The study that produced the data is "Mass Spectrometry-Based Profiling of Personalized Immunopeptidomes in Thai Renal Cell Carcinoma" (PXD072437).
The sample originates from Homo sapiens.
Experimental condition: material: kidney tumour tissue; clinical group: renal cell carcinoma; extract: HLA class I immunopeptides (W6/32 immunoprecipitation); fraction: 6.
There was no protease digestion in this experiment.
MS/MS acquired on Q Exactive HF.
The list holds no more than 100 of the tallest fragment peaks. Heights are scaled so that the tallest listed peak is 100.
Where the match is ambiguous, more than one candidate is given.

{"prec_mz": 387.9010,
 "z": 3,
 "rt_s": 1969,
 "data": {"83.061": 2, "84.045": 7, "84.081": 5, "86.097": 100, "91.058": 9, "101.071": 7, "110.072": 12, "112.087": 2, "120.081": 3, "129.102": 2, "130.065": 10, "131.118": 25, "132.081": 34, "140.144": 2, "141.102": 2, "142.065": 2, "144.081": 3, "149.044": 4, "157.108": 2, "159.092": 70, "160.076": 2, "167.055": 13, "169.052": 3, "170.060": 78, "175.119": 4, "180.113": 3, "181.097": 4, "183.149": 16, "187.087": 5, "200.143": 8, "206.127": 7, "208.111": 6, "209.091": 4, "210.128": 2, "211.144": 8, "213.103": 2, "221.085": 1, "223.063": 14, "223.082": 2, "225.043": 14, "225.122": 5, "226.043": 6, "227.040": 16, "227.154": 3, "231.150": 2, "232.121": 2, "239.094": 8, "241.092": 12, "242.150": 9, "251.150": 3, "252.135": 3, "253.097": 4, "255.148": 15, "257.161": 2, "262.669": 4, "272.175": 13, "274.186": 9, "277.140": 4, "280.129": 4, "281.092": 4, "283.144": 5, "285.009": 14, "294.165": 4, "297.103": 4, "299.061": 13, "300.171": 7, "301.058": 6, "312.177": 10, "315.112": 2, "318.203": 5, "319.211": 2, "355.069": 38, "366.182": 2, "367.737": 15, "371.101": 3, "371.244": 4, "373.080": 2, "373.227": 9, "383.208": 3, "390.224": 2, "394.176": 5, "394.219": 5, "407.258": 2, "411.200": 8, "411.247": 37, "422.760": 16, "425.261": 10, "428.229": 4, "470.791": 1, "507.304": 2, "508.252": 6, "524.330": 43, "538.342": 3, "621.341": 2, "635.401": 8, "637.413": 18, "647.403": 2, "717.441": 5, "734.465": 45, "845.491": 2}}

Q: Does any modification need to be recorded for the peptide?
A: The answer is no.

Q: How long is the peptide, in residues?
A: 9 amino acid residues.

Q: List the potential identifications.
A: {"WLQPLLHRV": "99%"}

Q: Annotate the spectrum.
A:
84.045  Imm-Q-NH3
86.097  Imm-L/I
101.071  Imm-Q
110.072  Imm-H
112.087  Imm-R-NH3
159.092  Imm-W
183.149  internal-PL-CO
206.127  y3++
211.144  internal-PL
242.150  internal-LQ
251.150  internal-LH
257.161  y2-NH3
262.669  y4++
272.175  a2
274.186  y2
294.165  internal-HR
300.171  b2
319.211  y5++
367.737  y6++
394.219  y3-NH3
411.200  b3-NH3
411.247  y3
428.229  b3
507.304  y4-NH3
508.252  b4-NH3
524.330  y4
621.341  b5-NH3
637.413  y5
717.441  y6-NH3
734.465  y6
845.491  y7-NH3

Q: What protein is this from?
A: Polypeptide N-acetylgalactosaminyltransferase 14 (GALNT14, Q96FL9), residues 208 to 216.